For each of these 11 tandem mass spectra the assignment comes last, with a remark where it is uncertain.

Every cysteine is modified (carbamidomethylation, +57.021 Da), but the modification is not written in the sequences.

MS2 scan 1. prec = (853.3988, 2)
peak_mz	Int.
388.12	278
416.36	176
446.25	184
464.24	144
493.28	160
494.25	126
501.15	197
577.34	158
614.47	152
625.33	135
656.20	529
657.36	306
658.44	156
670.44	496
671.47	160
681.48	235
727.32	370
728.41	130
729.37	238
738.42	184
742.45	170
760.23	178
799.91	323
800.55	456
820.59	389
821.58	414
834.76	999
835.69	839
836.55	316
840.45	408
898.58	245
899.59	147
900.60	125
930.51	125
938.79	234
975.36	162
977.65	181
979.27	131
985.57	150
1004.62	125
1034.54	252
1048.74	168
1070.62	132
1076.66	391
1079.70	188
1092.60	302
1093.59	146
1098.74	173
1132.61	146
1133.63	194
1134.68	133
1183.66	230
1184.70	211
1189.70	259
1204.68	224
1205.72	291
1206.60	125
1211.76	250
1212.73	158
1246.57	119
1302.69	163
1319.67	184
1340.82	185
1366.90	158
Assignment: unidentified

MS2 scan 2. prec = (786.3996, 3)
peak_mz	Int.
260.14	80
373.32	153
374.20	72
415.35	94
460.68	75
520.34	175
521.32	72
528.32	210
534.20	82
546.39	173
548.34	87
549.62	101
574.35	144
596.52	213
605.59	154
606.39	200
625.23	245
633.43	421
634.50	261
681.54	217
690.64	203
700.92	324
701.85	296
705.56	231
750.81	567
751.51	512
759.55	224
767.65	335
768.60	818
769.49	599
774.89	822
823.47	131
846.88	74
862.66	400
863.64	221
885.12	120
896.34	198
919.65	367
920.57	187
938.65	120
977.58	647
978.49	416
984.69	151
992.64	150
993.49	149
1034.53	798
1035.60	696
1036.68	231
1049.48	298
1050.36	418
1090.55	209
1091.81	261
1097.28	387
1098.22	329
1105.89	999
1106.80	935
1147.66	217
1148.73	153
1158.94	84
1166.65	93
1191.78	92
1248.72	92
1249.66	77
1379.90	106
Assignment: unidentified

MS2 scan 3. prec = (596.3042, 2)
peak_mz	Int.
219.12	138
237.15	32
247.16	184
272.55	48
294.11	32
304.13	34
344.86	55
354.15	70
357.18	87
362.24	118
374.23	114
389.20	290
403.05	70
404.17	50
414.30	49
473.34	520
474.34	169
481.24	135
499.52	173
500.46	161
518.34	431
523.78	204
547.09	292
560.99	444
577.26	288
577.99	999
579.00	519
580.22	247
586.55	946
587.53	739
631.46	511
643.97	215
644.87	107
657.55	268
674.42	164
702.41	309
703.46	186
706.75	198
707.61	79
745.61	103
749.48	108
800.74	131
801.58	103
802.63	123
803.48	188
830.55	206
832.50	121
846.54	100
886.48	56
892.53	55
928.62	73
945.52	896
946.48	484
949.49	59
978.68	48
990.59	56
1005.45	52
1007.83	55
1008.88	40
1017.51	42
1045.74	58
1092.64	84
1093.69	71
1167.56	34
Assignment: VFDQALEGGGAK (high)
Modified residues: none
Molecular formula: C52H82N14O18
Backbone bonds with an ion: 8 of 11
Residues whose order the peaks leave open: G8-A11
Matched peaks:
| m/z | ion |
|---|---|
| 219.12 | a2 |
| 247.16 | b2 |
| 362.24 | b3 |
| 389.20 | y5 |
| 473.34 | y10^2 or b4-NH3 |
| 518.34 | y6 |
| 547.09 | y11^2 |
| 631.46 | y7 |
| 674.42 | b6 |
| 702.41 | y8 |
| 703.46 | y8 M+1 |
| 803.48 | b7 |
| 830.55 | y9 |
| 832.50 | a8 |
| 928.62 | y10-NH3 |
| 945.52 | y10 |
| 946.48 | y10 M+1 |
| 1017.51 | a11 |
| 1045.74 | b11 |
| 1092.64 | y11 |
| 1093.69 | y11 M+1 |

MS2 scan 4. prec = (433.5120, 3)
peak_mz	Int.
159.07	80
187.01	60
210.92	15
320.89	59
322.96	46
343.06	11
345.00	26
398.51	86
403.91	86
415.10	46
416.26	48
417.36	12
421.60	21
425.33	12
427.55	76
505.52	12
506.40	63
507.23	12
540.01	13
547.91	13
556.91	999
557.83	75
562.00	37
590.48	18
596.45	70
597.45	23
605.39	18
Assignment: unassigned

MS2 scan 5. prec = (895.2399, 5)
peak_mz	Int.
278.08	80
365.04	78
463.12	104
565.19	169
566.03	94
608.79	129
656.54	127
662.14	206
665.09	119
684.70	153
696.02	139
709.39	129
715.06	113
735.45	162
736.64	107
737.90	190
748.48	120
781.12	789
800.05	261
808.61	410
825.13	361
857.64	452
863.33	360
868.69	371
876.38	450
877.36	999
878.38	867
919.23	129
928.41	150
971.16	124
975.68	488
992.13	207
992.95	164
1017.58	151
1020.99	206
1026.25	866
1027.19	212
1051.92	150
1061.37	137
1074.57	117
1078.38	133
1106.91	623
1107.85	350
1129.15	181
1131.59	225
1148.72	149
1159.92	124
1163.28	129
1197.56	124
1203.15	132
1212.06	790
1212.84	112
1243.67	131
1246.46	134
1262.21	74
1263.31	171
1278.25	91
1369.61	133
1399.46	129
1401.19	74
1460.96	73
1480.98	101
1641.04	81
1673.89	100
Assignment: unidentified

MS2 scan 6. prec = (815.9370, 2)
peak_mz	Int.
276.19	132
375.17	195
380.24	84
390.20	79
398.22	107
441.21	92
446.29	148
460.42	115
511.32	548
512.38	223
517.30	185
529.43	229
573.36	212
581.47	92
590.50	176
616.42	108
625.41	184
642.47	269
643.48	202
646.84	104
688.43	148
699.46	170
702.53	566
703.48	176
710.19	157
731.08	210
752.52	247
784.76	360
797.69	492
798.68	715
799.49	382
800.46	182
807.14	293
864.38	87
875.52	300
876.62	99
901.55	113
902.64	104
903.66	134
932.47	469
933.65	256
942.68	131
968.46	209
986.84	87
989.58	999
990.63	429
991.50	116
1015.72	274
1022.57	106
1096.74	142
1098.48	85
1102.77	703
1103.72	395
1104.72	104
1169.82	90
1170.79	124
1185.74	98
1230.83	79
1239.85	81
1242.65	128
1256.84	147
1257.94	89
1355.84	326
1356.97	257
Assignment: QFVGPLNTQLSDRR (low)
Matched peaks:
| m/z | ion |
|---|---|
| 276.19 | b2 |
| 375.17 | b3 |
| 446.29 | y3 |
| 511.32 | b5-H2O |
| 529.43 | b5 |
| 625.41 | b6-NH3 |
| 642.47 | b6 |
| 807.14 | p-H2O^2 |
| 875.52 | y7 |
| 876.62 | y7 M+1 |
| 989.58 | y8 |
| 990.63 | y8 M+1 |
| 1102.77 | y9 |
| 1103.72 | y9 M+1 |
| 1185.74 | b11 |
| 1256.84 | y11 |
| 1257.94 | y11 M+1 |
| 1355.84 | y12 |
| 1356.97 | y12 M+1 |

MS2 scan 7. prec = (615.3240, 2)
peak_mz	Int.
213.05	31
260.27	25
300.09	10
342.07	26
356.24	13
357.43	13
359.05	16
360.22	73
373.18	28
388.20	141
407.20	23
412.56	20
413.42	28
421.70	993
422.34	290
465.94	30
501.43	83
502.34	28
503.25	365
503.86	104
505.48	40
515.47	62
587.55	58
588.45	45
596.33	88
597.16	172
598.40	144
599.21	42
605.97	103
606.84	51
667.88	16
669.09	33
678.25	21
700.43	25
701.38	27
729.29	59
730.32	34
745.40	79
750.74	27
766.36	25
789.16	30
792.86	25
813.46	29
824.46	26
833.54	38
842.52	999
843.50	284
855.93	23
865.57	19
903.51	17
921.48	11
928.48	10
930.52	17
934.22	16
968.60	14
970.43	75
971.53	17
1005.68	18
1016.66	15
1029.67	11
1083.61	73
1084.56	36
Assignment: [-17.0265]-QLYPDEQILK (fairly high)
Modified residues: cyclisation to pyroglutamate on the N-terminus
Molecular formula: C57H88N12O18
Backbone bonds with an ion: 6 of 9
Residues whose order the peaks leave open: Q1-L2, D5-E6, Q7-I8
Matched peaks:
| m/z | ion |
|---|---|
| 260.27 | y2 |
| 360.22 | a3 |
| 388.20 | b3 |
| 421.70 | y7^2 |
| 501.43 | y4 |
| 502.34 | y4 M+1 |
| 503.25 | y8^2 |
| 701.38 | a6 |
| 729.29 | b6 |
| 730.32 | b6 M+1 |
| 745.40 | y6 |
| 824.46 | y7-H2O |
| 842.52 | y7 |
| 843.50 | y7 M+1 |
| 970.43 | b8 |
| 971.53 | b8 M+1 |
| 1083.61 | b9 |
| 1084.56 | b9 M+1 |

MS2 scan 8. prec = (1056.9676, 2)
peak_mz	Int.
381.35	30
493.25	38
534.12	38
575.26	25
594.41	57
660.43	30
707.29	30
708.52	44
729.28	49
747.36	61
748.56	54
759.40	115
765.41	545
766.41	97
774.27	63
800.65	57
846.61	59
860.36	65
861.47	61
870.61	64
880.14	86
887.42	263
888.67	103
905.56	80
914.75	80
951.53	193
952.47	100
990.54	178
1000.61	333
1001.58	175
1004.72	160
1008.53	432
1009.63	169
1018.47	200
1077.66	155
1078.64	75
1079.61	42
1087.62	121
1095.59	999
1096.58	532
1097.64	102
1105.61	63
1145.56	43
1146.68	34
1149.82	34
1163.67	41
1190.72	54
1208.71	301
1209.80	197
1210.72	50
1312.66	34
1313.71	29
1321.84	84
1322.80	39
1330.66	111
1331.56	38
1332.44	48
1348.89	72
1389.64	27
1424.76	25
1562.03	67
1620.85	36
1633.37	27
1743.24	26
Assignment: none found

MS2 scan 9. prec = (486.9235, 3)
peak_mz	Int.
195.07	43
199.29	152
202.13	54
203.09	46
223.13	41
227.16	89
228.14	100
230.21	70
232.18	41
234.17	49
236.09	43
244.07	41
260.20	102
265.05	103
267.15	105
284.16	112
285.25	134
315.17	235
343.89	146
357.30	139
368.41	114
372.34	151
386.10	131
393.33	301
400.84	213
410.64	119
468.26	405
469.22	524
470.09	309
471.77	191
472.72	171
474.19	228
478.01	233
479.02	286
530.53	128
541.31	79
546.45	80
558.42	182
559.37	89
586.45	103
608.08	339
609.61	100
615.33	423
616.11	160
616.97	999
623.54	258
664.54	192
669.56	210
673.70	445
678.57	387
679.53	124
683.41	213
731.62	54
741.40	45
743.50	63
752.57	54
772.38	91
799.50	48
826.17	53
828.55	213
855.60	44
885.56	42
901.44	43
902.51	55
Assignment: none found

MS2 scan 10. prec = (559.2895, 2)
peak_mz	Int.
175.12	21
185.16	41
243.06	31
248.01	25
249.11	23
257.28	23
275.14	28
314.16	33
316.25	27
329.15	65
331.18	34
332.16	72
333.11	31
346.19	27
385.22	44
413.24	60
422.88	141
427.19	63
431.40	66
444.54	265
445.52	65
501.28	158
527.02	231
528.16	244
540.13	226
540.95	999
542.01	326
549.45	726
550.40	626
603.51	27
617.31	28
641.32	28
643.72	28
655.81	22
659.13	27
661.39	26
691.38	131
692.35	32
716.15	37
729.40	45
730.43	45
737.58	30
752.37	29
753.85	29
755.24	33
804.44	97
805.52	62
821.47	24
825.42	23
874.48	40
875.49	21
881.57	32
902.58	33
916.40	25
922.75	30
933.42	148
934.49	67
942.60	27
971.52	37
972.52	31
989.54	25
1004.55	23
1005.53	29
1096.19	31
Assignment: IAELESEAQK (high)
Modified residues: none
Molecular formula: C47H80N12O19
Backbone bonds with an ion: 7 of 9
Residues whose order the peaks leave open: E5-E7
Matched peaks:
| m/z | ion |
|---|---|
| 185.16 | b2 |
| 257.28 | y2-H2O |
| 275.14 | y2 |
| 314.16 | b3 |
| 346.19 | y3 |
| 427.19 | b4 |
| 691.38 | y6 |
| 692.35 | y6 M+1 |
| 804.44 | y7 |
| 805.52 | y7 M+1 |
| 825.42 | b8-H2O |
| 916.40 | y8-NH3 |
| 933.42 | y8 |
| 934.49 | y8 M+1 |
| 971.52 | b9 |
| 1004.55 | y9 |

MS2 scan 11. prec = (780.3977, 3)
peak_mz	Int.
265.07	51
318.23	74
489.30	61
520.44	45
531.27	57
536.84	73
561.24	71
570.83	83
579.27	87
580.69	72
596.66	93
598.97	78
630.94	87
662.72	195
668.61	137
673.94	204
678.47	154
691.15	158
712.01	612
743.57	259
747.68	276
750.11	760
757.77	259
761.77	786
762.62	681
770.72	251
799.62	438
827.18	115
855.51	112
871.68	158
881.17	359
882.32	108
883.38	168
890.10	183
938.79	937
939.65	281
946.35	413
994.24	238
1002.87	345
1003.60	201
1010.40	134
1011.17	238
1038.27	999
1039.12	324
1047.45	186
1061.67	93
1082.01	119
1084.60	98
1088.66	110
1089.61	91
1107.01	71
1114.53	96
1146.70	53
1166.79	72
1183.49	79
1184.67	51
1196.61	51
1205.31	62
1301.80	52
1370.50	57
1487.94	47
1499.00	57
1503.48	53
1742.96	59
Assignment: YTAQDYVPSEIIGLEEDLKR (fairly high)
Modified residues: none
Molecular formula: C104H163N25O36
Backbone bonds with an ion: 10 of 19
Residues whose order the peaks leave open: P8-I11, G13-E16, D17-R20
Matched peaks:
| m/z | ion |
|---|---|
| 265.07 | b2 |
| 318.23 | b3-H2O |
| 531.27 | y4 |
| 536.84 | y9^2 |
| 561.24 | b5-H2O |
| 579.27 | b5 |
| 691.15 | b12^2 |
| 750.11 | y13^2 |
| 799.62 | y14^2 |
| 881.17 | y15^2 |
| 938.79 | y16^2 |
| 1002.87 | y17^2 |
| 1038.27 | y18^2 |
| 1088.66 | y19^2 |
| 1499.00 | y13 |
| 1742.96 | y15-H2O |

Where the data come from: Sample: Populus tremula x Populus alba. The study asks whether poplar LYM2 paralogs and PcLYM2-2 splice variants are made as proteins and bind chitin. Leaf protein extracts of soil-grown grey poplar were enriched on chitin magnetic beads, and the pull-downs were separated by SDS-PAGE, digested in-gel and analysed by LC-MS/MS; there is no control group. The proteins had been digested by trypsin. Recorded on LTQ Orbitrap Velos. Expect fragment mass errors of up to 0.5 m/z.